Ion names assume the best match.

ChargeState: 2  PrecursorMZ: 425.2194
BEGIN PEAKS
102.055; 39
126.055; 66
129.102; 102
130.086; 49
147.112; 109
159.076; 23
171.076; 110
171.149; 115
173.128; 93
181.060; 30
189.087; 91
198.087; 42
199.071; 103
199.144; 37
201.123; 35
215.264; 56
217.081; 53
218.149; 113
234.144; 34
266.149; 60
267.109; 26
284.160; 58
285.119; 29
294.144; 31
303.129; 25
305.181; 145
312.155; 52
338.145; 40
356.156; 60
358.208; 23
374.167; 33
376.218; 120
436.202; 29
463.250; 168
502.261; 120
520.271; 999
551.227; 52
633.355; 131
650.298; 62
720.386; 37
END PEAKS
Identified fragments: 147.11 (y1); 218.15 (y2); 305.18 (y3); 376.22 (y4); 463.25 (y5); 520.27 (y6); 633.36 (y7); 720.39 (y8); 217.08 (b2); 129.10 (y1-H2O); 130.09 (y1-NH3); 201.12 (y2-NH3); 358.21 (y4-H2O); 502.26 (y6-H2O); 199.07 (b2-H2O); 312.16 (b3-H2O); 102.06 (a1); 189.09 (a2); 159.08 (SA internal); 303.13 (GSAS internal)
Proposed peptides:
* ESIGSASAK | very strong, 99%
Modified residues: none
Calculated mass: 848.4240 Da
Bonds covered: 8 of 8
Precursor neutral mass: 848.424 Da

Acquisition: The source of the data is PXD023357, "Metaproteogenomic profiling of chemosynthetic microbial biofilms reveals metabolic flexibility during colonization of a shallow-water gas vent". Cleavage enzyme: trypsin.